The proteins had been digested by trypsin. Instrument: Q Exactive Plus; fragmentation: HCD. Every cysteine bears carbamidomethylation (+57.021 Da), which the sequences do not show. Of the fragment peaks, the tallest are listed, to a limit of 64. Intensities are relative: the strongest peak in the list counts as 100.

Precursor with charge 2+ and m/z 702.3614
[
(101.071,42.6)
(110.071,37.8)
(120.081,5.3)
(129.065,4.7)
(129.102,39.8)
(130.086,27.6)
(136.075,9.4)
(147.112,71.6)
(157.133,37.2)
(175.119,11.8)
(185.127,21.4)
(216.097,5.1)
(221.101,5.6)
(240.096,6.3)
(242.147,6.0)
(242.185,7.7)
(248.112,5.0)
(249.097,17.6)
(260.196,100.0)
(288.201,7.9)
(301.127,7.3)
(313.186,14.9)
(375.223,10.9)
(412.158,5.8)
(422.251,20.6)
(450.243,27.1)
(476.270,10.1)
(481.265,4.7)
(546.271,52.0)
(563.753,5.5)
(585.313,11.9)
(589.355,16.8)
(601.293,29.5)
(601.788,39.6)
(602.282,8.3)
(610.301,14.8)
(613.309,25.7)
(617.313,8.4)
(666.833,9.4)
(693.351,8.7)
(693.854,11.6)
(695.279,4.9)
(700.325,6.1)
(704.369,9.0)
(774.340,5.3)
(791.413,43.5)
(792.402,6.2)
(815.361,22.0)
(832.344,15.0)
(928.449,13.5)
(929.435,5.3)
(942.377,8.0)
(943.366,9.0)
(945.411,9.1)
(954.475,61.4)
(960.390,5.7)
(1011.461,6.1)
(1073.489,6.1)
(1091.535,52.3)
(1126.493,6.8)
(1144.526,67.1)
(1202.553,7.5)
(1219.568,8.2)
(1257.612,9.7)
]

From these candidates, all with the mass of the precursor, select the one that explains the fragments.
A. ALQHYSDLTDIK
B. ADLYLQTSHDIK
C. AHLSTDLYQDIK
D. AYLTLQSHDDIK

A, that is, ALQHYSDLTDIK.

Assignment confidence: 99%
Matched peaks: y1 = 147.112, y2 = 260.196, y3 = 375.223, y4 = 476.270, y5 = 589.355, y7 = 791.413, y8 = 954.475, y9 = 1091.535, y9 2+ = 546.271, y10 2+ = 610.301, y11 2+ = 666.833, b2 = 185.127, b3 = 313.186, b4 = 450.243, b5 = 613.309, b7 = 815.361, b8 = 928.449, b10 = 1144.526, b11 = 1257.612, y1-H2O = 129.102, y1-NH3 = 130.086, y2-H2O = 242.185, y10-NH3 = 1202.553, y10-H2O 2+ = 601.293, y10-NH3 2+ = 601.788, b10-H2O 2+ = 563.753, a2 = 157.133, a4 = 422.251, a5 = 585.313, parent-H2O 2+ = 693.351, parent-NH3 2+ = 693.854, LQ internal = 242.147, HY internal = 301.127, immonium Q = 101.071, immonium H = 110.071, immonium Y = 136.075